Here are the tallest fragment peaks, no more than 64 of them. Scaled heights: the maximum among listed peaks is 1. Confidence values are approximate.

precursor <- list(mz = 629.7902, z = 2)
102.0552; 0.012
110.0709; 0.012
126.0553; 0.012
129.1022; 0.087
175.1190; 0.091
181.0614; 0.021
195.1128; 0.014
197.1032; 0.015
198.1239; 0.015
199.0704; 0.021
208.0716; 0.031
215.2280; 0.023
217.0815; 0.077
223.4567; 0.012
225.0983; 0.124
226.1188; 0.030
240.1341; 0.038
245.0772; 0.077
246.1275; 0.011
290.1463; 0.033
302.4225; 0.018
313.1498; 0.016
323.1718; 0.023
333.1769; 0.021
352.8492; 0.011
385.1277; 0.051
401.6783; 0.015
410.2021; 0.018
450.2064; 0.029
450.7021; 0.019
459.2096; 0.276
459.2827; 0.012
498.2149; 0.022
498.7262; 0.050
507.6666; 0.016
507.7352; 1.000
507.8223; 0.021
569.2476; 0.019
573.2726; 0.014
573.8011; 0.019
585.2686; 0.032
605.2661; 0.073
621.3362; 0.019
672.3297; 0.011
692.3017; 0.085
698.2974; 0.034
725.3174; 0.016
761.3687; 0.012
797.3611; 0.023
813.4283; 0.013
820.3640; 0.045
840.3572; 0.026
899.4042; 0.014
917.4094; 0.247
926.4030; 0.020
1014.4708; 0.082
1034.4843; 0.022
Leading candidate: SHC(cam)IAEVEKDA
Assignment confidence: 90%
Lower-ranked matches: nothing close
Modifications: carbamidomethylation on C3
Calculated mass: 1257.5660 Da
Intensity explained: 13%
Backbone bonds with an ion: 8 of 10
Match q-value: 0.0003
Protein match: Albumin (ALB, P02769)
Location: 310-320
Fragment ions: b2 = 225.0983 | b3 = 385.1277 | b6 = 698.2974 | b10++ = 585.2686 | b7 = 797.3611 | y9 = 1034.4843 | b4 = 498.2149 | y3 = 333.1769 | b8 = 926.4030 | b5 = 569.2476 | a2 = 197.1032 | imm H = 110.0709 | imm E = 102.0552 | y7 = 761.3687

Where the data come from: Sample: Homo sapiens. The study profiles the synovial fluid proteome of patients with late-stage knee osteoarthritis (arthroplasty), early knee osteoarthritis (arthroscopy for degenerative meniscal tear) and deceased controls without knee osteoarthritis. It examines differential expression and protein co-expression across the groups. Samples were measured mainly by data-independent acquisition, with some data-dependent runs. Conditions of this sample: material: synovial fluid; clinical group: knee osteoarthritis. The digest was prepared with trypsin. Setup: Q Exactive HF-X, HCD.